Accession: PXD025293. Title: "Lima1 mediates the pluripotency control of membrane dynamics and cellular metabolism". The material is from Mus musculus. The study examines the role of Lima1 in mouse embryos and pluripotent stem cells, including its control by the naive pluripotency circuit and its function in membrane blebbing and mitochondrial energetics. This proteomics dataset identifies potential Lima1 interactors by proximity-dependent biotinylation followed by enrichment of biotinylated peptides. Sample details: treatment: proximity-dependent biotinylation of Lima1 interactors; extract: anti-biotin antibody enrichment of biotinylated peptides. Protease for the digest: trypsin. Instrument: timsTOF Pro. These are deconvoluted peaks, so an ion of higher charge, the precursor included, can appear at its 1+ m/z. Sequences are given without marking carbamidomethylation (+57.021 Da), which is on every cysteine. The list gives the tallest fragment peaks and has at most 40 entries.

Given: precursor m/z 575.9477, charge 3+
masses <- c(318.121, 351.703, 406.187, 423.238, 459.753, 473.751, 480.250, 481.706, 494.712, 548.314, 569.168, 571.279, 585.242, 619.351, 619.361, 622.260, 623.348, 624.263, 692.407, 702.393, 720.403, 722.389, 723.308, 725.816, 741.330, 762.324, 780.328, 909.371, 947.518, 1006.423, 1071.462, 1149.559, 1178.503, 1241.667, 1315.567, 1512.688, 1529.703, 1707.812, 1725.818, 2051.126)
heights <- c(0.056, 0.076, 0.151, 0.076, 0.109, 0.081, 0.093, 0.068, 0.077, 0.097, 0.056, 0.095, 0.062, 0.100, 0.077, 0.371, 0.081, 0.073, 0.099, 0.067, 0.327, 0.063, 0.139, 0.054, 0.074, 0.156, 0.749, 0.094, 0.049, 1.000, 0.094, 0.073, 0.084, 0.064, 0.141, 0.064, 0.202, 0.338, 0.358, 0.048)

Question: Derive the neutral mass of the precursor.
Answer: It is 1724.821 Da, since (m/z − 1.00728) × 3 gives that value.

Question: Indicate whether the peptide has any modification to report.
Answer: No, none.

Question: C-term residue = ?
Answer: Arginine [R].

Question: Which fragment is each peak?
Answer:
- y3, 406.19
- y5, 622.26
- y6, 723.31
- y7, 780.33
- y8, 909.37
- y9, 1006.42
- y11, 1178.50
- y12, 1315.57
- y14, 1529.70
- b5, 548.31
- b6, 619.36
- b7, 720.40
- b9^2+, 473.75
- y2-NH3, 318.12
- y7-H2O, 762.32
- y9-H2O^2+, 494.71
- b7-H2O, 702.39
- b7-H2O^2+, 351.70
- a7, 692.41
- prec, 1725.82

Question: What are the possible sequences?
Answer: PVTIHATPEGTSEACR, 0.99

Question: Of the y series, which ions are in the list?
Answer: y3, y5, y6, y7, y8, y9, y11, y12 and y14.

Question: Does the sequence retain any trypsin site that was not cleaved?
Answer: Zero missed sites.

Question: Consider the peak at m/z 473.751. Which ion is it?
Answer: m/z 473.751 is assigned as b9^2+, that is, the first 9 residues (PVTIHATPE), charge 2+.